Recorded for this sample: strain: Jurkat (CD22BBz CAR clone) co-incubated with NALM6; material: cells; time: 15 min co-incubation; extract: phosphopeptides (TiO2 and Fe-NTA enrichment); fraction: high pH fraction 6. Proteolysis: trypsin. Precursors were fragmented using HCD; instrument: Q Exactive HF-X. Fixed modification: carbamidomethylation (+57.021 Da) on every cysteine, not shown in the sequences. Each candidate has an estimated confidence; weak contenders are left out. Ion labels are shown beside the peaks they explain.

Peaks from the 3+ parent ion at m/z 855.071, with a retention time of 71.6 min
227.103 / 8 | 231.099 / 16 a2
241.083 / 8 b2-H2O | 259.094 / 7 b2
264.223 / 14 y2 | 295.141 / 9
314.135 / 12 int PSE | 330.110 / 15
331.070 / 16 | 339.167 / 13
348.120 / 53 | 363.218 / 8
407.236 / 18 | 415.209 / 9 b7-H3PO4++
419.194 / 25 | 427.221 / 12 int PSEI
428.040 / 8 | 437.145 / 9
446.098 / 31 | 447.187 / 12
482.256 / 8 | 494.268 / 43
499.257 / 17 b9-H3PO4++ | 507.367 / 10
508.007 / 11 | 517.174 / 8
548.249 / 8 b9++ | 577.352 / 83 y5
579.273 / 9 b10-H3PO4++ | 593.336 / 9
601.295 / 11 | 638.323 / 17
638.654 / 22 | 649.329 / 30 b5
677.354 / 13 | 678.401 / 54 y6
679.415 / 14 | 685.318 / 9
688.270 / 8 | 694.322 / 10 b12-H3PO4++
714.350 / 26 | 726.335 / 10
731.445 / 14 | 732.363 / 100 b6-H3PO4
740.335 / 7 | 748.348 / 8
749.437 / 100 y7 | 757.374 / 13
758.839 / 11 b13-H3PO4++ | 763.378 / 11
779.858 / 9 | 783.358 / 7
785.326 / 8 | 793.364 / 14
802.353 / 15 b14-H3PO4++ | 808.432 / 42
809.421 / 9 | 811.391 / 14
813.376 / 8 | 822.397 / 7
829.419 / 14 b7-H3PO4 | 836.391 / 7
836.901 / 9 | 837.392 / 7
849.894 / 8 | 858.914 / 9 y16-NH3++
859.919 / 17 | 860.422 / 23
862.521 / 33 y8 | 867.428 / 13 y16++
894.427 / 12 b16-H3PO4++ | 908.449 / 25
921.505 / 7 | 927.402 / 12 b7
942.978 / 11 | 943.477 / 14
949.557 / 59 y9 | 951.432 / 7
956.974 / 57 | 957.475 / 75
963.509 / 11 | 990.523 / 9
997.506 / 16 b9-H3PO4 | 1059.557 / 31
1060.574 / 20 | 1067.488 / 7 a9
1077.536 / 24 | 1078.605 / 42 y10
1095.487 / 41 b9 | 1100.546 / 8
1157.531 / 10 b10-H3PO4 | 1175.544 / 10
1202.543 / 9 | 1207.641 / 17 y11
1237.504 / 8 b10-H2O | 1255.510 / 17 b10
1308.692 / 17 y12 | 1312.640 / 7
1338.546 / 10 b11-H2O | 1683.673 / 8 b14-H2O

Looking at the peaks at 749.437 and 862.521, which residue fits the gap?
Here the gap is 113.084, a match for leucine or isoleucine (L/I) with its residue mass of 113.084.

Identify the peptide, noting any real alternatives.
1. EER[+6.0201]IDT[+79.9663]PPACTEESIATPSEIK[+4.0251] 0.99

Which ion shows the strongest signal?
That's y7 at m/z 749.437, in other words the last 7 residues (ATPSEIK), charge 1+.

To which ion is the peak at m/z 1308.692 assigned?
That's y12 at m/z 1308.692, in other words the last 12 residues (TEESIATPSEIK), charge 1+.